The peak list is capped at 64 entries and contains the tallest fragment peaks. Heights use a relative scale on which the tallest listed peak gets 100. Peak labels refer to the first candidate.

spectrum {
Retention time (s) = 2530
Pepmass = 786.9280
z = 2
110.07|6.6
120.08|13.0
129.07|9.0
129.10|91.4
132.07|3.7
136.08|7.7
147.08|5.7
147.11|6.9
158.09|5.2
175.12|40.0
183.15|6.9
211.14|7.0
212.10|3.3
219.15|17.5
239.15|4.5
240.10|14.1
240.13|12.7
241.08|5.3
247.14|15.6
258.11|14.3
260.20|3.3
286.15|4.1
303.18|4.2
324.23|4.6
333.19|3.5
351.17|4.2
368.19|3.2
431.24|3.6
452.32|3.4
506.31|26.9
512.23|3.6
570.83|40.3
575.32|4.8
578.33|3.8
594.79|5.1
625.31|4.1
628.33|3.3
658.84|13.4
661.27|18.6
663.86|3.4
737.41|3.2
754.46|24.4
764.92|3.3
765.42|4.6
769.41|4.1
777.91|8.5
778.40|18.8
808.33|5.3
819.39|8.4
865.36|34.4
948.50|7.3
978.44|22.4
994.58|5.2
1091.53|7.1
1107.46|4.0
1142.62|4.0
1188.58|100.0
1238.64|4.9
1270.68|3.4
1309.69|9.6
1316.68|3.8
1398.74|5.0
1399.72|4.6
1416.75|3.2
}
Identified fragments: 175.12 y1 +R | 303.18 y3 +GA | 431.24 y4 +Q | 754.46 y7 +PLL | 506.31 y9++ +TR | 570.83 y10++ +E | 628.33 y11++ +D | 663.86 y12++ +A | 247.14 b2 +VF | 819.39 b7 | 1142.62 b10 +PLL | 1270.68 b11 +Q | 1398.74 b13 +GA | 158.09 y1-NH3 | 286.15 y3-NH3 | 994.58 y9-NH3 | 1238.64 y11-NH3 | 1309.69 b12-H2O | 219.15 a2 | 777.91 precursor-H2O++ | 324.23 int(PLL) | 120.08 imm(F)
Top hit: VFADETRPLLQGAR (high, 99%)
Mass error: -0.3 ppm | Intensity explained: 34% | Bonds covered: 8 of 13
Likely co-fragmented peptide: EQKPIIGFPC[Carbamidomethyl]GGDR (2+), giving 258.11 b2 | 661.27 y6 | 808.33 y7 | 865.36 y8 | 978.44 y9 | 1091.53 y10 | 1188.58 y11 | 1316.68 y12

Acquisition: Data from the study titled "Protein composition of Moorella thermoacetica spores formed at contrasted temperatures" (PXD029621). The specimen is from Moorella thermoacetica ATCC 39073. The sample: strain: ATCC 39073; material: spores; treatment: sporulation at 55 °C; medium: meat liver agar; extract: total spore protein extract. The proteins were cleaved with trypsin. The fragmentation method was HCD, and the measurements were made on Exactive Plus.